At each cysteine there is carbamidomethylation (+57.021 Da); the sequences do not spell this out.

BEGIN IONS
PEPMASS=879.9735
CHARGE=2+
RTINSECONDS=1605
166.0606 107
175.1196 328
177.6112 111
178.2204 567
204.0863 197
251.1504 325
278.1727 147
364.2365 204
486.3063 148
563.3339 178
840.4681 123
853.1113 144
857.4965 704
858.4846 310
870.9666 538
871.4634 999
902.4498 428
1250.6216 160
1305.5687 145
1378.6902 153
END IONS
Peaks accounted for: 175.1196 is y1 +R; 486.3063 is y4 +PLT; 857.4965 is y7 +SRQ; 251.1504 is b2 +IH; 364.2365 is b3 +I; 563.3339 is b5 +QA; 902.4498 is b8 +HSD; 840.4681 is y7-NH3; 1250.6216 is y11-NH3; 1378.6902 is y12-NH3; 870.9666 is prec-H2O²⁺; 871.4634 is prec-NH3²⁺
Sequence: IHIQAHSDSRQPLTR
Assignment confidence: highly likely, 90%
Other contenders: n/a
Formula: C74H123N27O23
Calculated mass: 1757.9285 Da
Matched intensity: 71%
From protein: Complement C3 (LOC714514, A0A5F7ZKP5)
Organism: Macaca mulatta
Neutral mass: 1757.932 Da

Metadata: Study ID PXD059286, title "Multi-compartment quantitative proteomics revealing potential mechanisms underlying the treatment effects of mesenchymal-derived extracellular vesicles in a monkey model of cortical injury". The sample under study is from Macaca mulatta. The digest was prepared with trypsin. The fragmentation method was HCD, and the measurements were made on Orbitrap Fusion Lumos.